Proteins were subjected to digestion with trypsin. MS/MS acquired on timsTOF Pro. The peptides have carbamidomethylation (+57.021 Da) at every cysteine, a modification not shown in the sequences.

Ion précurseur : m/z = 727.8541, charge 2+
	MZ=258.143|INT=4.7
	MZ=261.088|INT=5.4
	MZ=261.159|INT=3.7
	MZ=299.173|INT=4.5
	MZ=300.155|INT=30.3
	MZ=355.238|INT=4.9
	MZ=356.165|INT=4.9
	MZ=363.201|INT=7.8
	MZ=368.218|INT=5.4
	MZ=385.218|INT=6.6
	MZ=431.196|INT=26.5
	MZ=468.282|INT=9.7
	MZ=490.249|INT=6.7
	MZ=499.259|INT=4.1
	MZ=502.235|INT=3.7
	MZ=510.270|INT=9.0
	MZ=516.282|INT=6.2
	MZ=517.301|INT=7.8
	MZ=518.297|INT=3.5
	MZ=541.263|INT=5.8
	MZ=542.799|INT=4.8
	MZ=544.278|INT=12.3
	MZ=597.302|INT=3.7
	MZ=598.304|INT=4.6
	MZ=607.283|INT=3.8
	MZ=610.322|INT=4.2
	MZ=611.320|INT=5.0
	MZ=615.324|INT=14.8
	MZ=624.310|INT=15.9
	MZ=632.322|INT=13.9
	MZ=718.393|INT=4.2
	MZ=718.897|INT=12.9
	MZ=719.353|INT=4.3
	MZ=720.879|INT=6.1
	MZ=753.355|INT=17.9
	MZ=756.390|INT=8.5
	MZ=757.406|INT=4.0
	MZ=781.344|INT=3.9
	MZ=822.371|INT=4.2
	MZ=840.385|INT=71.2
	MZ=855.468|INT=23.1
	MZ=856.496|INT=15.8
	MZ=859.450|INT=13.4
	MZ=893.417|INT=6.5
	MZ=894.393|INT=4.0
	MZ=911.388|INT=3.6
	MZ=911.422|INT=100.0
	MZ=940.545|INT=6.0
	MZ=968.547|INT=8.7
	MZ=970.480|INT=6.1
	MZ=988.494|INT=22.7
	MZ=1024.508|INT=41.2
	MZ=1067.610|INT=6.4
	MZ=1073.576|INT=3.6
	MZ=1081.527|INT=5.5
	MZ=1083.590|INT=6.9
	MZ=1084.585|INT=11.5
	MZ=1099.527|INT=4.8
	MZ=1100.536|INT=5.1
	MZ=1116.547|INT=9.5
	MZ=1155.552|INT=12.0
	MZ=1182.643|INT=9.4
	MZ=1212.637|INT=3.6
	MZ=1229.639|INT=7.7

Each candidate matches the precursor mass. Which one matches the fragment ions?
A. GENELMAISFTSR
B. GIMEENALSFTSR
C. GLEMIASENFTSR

Result: C, GLEMIASENFTSR. b and y ions matched: 3 for A, 5 for B and 12 for C.

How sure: firm
Assignments: 300.155 is b3; 363.201 is y3; 431.196 is b4; 510.270 is y4; 516.282 is a5; 544.278 is b5; 597.302 is b6-H2O; 607.283 is y5-NH3; 615.324 is b6; 624.310 is y5; 753.355 is y6; 822.371 is y7-H2O; 840.385 is y7; 893.417 is y8-H2O; 894.393 is y8-NH3; 911.422 is y8; 1024.508 is y9; 1155.552 is y10